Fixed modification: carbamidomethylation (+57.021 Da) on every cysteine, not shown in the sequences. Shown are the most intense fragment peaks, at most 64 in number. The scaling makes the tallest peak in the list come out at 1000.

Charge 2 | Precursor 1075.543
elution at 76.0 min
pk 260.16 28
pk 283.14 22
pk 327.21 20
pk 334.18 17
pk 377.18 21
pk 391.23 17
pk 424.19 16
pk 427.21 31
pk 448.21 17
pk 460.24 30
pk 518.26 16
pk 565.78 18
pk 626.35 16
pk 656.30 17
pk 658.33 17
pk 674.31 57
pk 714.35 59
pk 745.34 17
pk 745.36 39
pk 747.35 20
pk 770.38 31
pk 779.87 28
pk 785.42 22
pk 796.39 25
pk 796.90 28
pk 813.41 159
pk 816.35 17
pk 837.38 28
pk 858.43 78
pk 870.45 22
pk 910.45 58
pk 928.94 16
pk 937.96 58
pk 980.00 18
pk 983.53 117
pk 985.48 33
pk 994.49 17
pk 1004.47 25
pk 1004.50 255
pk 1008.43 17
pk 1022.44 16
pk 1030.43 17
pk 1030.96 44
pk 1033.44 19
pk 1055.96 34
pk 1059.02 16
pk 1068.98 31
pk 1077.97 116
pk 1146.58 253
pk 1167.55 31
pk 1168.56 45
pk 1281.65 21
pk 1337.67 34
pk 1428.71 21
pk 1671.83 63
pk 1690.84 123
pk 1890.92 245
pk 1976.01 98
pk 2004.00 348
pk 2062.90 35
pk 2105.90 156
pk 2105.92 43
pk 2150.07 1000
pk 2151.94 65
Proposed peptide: GRLDSGQVGLYPANYVEAIQ 0.99
Modified residues: none
Formula: C95H148N26O31
Theoretical neutral mass: 2149.0804 Da
Backbone bonds with an ion: 12 of 19
Source protein: Protein kinase C and casein kinase substrate in neurons 2 (PACSIN2, Q1RMR9)
Residues: 467-486
Species: Bos taurus
Observed mass: 2149.071 Da
Stretches of unproven order: G1-L3, D4-Q7, P12-N14
Fragment assignments:
mz,ion
2150.07,p
2004.00,b19
1004.50,y9
1146.58,b11
1890.92,b18
813.41,b8
1690.84,b16
983.53,b10
1976.01,a19
714.35,b7
910.45,b17++
674.31,internal-PANYVE
1337.67,y12
1167.55,y10
460.24,y4
260.16,y2
796.90,b15++ M+1
796.39,b15++
785.42,a8
870.45,b9
283.14,internal-PAN
1428.71,b14
377.18,internal-NYV
327.21,b3
448.21,internal-ANYV

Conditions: This sample is of Bos taurus origin. Embryo pools lysed, reduced, alkylated and Trypsin/LysC digested with PreOmics iST kit; one embryo-equivalent (~300 ng) on Aurora C18 nanoLC column, 120 min gradient, timsTOF Pro DDA-PASEF; spectral counting quantification. Conditions of this sample: strain: Holstein (donor dams); material: pooled embryos; setting: developed in vivo; time: blastocyst. The peptides come from proteins digested with trypsin. Which instrument? timsTOF Pro.